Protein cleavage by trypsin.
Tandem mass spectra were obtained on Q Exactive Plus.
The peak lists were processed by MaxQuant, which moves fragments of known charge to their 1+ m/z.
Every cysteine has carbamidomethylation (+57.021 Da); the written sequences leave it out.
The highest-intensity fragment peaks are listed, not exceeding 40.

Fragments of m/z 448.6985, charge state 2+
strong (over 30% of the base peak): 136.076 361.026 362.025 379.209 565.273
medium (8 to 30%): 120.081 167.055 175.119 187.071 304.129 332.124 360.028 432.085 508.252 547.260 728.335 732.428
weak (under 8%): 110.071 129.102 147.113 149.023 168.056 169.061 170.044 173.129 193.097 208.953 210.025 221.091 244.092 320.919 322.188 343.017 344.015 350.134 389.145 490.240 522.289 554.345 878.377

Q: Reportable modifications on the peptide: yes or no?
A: Yes, record cyclisation to pyroglutamate on the N-terminus.

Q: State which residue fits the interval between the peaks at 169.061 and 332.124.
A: Between the peaks lies a gap of 163.063, matching tyrosine (Y), for which the residue mass is 163.063.

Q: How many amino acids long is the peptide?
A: A total of 8 residues.

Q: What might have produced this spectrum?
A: [Gln->pyro-Glu]-QGYGEGFR (0.99)

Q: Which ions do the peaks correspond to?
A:
120.081	Imm-F
136.076	Imm-Y
169.061	b2
175.119	y1
187.071	int(GE)
193.097	int(GY-CO)
221.091	int(GY)
244.092	int(GEG)
304.129	a3
322.188	y2
332.124	b3
350.134	int(YGE)
379.209	y3
389.145	b4
490.240	y4-H2O
508.252	y4
547.260	y5-H2O
565.273	y5
728.335	y6

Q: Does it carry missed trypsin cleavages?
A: Zero missed sites.

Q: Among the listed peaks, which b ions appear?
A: b2, b3 and b4.

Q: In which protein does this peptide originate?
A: Small COPII coat GTPase SAR1A (SAR1A, Q9NR31), residues 184 to 191; number of other genes with the same peptide: 1.

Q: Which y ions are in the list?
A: y1, y2, y3, y4, y5 and y6.